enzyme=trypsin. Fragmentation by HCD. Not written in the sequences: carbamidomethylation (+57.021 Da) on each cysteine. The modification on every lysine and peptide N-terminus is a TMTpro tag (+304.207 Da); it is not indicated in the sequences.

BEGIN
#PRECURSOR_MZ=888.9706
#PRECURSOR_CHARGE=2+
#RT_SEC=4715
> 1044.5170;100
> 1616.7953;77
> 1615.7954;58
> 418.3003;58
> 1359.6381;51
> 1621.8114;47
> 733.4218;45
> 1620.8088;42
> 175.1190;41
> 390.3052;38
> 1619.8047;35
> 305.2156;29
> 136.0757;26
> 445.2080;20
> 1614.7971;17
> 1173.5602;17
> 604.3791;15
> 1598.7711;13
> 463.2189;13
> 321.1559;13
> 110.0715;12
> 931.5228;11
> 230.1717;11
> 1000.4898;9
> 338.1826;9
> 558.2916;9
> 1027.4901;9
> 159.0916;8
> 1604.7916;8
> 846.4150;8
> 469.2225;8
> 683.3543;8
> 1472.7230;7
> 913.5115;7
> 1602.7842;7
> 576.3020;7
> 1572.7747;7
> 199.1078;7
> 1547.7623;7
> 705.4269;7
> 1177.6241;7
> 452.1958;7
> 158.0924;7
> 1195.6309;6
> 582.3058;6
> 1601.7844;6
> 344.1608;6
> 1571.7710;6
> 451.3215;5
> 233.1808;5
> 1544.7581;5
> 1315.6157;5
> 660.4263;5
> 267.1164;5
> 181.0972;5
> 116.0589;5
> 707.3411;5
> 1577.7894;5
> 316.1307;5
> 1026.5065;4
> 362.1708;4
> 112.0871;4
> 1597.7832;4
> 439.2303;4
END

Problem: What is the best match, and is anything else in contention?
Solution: IWEPTYTIMYR
Confidence in the match: almost certain

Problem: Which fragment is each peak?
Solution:
112.0871 imm. R-NH3
136.0757 imm. Y
158.0924 y1-NH3
159.0916 imm. W
175.1190 y1
181.0972 int PT-H2O
199.1078 int PT
305.2156 intact tag
316.1307 int WE
321.1559 y2-NH3
338.1826 y2
344.1608 int PTY-H2O
362.1708 int PTY
390.3052 a1
418.3003 b1
452.1958 y3-NH3
463.2189 int PTYT
469.2225 y3
576.3020 int PTYTI
582.3058 y4
604.3791 b2
683.3543 y5
705.4269 a3
707.3411 int PTYTIM
733.4218 b3
846.4150 y6
913.5115 b5-H2O
931.5228 b5
1026.5065 y8-H2O
1027.4901 y8-NH3
1044.5170 y8
1173.5602 y9
1177.6241 b7-H2O
1195.6309 b7
1359.6381 y10

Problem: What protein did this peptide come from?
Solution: E3 ubiquitin-protein ligase HECTD1 (HECTD1, Q9ULT8), residues 1867 to 1877.

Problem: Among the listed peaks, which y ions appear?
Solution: y1, y2, y3, y4, y5, y6, y8, y9 and y10.

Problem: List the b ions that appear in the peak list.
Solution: b1, b2, b3, b5 and b7.